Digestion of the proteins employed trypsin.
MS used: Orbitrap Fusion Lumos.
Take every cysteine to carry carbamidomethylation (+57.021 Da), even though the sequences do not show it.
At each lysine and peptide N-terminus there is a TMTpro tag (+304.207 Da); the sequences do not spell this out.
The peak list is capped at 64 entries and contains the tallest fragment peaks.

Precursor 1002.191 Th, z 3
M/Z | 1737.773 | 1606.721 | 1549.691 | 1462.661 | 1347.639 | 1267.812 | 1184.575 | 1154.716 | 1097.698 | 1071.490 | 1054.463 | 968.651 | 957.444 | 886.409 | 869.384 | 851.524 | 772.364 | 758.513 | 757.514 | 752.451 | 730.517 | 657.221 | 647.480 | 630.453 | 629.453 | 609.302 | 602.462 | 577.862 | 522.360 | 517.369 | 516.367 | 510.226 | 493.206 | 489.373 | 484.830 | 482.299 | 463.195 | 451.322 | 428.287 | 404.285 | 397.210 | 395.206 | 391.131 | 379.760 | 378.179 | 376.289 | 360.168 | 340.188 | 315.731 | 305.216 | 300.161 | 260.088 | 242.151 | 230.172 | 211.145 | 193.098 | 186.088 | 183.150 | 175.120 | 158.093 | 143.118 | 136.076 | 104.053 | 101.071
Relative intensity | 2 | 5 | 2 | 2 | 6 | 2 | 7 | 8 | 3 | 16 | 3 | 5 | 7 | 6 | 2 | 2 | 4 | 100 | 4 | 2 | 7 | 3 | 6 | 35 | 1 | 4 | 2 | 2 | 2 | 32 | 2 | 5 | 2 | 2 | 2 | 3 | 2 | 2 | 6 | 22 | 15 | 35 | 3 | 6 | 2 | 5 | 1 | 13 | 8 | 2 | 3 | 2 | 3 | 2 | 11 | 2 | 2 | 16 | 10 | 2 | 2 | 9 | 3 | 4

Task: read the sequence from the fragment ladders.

For the precursor at m/z 1002.191 in charge state 3+, the neutral mass is 3003.551 Da.

y series, C-terminal residue first, counted from water plus a proton (19.018):
y1 175.120: +156.102 = R
y3 395.206: +220.086 = a gap (could be G + Y, in either order)
y5 609.302: +214.096 = a gap (could be D + V, in either order)
y6 772.364: +163.062 = Y
y7 886.409: +114.045 = N
y8 957.444: +71.035 = A
y9 1071.490: +114.046 = N
y10 1184.575: +113.085 = L/I
y11 1347.639: +163.064 = Y
y12 1462.661: +115.022 = D
y13 1549.691: +87.030 = S
y14 1606.721: +57.030 = G
y15 1737.773: +131.052 = M
From the last y ion to the whole peptide (MH+): 1266.79 = an unresolved gap

b series read N-terminus first; origin at a proton (1.007):
b1 404.285: +403.278 = V with the terminal +304.21
b2 517.369: +113.084 = L/I
b3 630.453: +113.084 = L/I
b4 758.513: +128.060 = Q
b6 968.651: +210.138 = a gap (could be L/I + P, in either order)
b7 1097.698: +129.047 = E
b8 1154.716: +57.018 = G

b 1154.716 plus y 1737.773 differs from the neutral mass plus two protons by 113.08 = L/I

What the steps support is VLLQ<210.138>EGLMGSDYLNANY<214.096><220.086>R; they leave the rest open. I and L are not distinguished.

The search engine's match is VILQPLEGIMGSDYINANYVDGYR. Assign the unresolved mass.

210.138 Da is PL, whose residues add up to 210.137.
214.096 Da is VD, whose residues add up to 214.095.
220.086 Da is GY, whose residues add up to 220.085.
Its calculated mass is 3003.534 Da, and the precursor gives 3003.551.

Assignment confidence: 99%
Assignments: 175.12 [y1+] | 395.21 [y3+] | 609.30 [y5+] | 772.36 [y6+] | 886.41 [y7+] | 957.44 [y8+] | 1071.49 [y9+] | 1184.58 [y10+] | 1347.64 [y11+] | 1462.66 [y12+] | 1549.69 [y13+] | 1606.72 [y14+] | 1737.77 [y15+] | 869.38 [y15++] | 404.29 [b1+] | 517.37 [b2+] | 630.45 [b3+] | 758.51 [b4+] | 968.65 [b6+] | 1097.70 [b7+] | 1154.72 [b8+] | 158.09 [y1-NH3+] | 378.18 [y3-NH3+] | 493.21 [y4-NH3+] | 1054.46 [y9-NH3+] | 376.29 [a1+] | 489.37 [a2+] | 602.46 [a3+] | 730.52 [a4+] | 183.15 [int(PL-CO)] | 186.09 [int(NA)] | 211.15 [int(PL)] | 242.15 [int(LQ)] | 260.09 [int(GSD)] | 340.19 [int(PLE)] | 391.13 [int(MGSD)] | 397.21 [int(PLEG)] | 463.20 [int(NANY)] | 101.07 [imm(Q)] | 104.05 [imm(M)] | 136.08 [imm(Y)] | 305.22 [whole tag]